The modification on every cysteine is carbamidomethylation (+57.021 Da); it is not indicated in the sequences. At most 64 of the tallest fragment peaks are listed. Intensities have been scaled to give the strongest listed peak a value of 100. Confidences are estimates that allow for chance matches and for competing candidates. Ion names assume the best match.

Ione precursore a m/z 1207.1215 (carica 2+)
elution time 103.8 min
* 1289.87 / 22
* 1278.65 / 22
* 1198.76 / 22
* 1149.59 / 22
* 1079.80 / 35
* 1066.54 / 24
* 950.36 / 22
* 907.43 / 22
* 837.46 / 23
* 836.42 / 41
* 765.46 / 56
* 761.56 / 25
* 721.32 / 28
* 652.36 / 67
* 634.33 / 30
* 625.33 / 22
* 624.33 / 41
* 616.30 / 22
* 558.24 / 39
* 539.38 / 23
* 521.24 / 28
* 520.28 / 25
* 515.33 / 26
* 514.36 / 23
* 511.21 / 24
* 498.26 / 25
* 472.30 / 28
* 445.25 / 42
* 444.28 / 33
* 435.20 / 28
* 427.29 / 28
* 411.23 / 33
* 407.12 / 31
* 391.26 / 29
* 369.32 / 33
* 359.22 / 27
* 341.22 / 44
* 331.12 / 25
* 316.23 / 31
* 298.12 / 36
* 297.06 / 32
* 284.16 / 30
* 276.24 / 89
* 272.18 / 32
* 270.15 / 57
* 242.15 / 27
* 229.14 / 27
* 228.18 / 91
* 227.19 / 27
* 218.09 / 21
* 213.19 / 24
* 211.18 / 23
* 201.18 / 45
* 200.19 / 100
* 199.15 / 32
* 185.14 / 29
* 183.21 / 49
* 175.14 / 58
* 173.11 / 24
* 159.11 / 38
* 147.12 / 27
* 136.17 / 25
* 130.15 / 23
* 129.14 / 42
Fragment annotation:
| m/z | ion |
|---|---|
| 175.14 | y1 +R |
| 276.24 | y2 +T |
| 391.26 | y3 +D |
| 520.28 | y4 +E |
| 1066.54 | y9 |
| 1278.65 | y11 +LV |
| 1149.59 | y21(2+) |
| 316.23 | b3 +DTV |
| 444.28 | b4 +Q |
| 515.33 | b5 +A |
| 652.36 | b6 +H |
| 765.46 | b7 +L |
| 836.42 | b8 +A |
| 907.43 | b9 +A |
| 616.30 | y5-NH3 |
| 199.15 | b2-H2O |
| 298.12 | b3-H2O |
| 427.29 | b4-NH3 |
| 498.26 | b5-NH3 |
| 634.33 | b6-H2O |
| 624.33 | a6 |
| 136.17 | immonium Y |
| 837.46 | b8 13C |
Likeliest peptide: DTVQAHLAALDLVYNGVIEDTR
Certainty: 99%
Elemental formula: C105H169N29O36
Theoretical neutral mass: 2412.2285 Da
Precursor mass error: -0.0 ppm
Intensity explained: 37%
Cleavages seen: 14 of 21
Measured neutral mass: 2412.228 Da

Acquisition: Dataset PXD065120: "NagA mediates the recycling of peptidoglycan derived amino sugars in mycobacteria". Species: Mycolicibacterium smegmatis. Sample details: material: whole cells; medium: Middlebrook 7H9; time: mid-exponential phase (OD600 0.8); genotype: nagA deletion mutant. Proteolysis was carried out with trypsin. What were the spectra measured on? Orbitrap Fusion. Expect fragment mass errors of up to 0.5 m/z.